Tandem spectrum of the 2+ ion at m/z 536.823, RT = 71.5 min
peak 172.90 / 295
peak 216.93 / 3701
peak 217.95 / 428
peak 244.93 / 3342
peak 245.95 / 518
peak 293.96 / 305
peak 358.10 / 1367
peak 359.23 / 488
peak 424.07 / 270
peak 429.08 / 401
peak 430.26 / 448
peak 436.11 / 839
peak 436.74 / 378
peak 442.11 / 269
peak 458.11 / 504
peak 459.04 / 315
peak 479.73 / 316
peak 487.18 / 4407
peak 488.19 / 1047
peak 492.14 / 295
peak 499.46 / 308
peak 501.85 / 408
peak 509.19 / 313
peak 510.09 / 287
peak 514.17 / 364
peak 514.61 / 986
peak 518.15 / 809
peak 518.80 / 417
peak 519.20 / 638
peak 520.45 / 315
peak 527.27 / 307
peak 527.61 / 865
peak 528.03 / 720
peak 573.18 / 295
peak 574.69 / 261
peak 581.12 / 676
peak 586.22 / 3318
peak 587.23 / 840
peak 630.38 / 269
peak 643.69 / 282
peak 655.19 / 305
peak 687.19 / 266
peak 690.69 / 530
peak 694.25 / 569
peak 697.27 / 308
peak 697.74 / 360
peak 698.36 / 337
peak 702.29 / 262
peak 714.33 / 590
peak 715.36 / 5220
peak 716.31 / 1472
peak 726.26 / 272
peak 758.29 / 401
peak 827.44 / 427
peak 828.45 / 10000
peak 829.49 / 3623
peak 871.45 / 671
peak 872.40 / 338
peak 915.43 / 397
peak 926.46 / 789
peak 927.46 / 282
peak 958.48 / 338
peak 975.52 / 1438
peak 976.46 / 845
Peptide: PFIEVGAIVK
Match probability: 0.99
Could also be: none close
Formula: C52H85N11O13; Monoisotopic mass: 1071.6328 Da; Matched intensity: 69%; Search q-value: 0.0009; Precursor neutral mass: 1071.631 Da
Peak labels:
y3	359.23
y4	430.26
y7	715.36
y8	828.45
y9	975.52
b2	244.93
b3	358.10
b7	714.33
b8	827.44
b9	926.46
y7-NH3	698.36
y9-NH3	958.48
a2	216.93
b4 or y5	487.18
b5 or y6	586.22
p-H2O 2+	527.61
y7 iso1	716.31
y8 iso1	829.49
b9 iso1	927.46
y9 iso1	976.46

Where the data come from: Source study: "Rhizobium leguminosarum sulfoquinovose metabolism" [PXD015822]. Taxonomy: Rhizobium cf. leguminosarum. Proteins were digested with trypsin. MS/MS on LTQ Orbitrap Elite, fragmentation by CID. Low-resolution MS/MS; allow 0.5 m/z on fragment masses.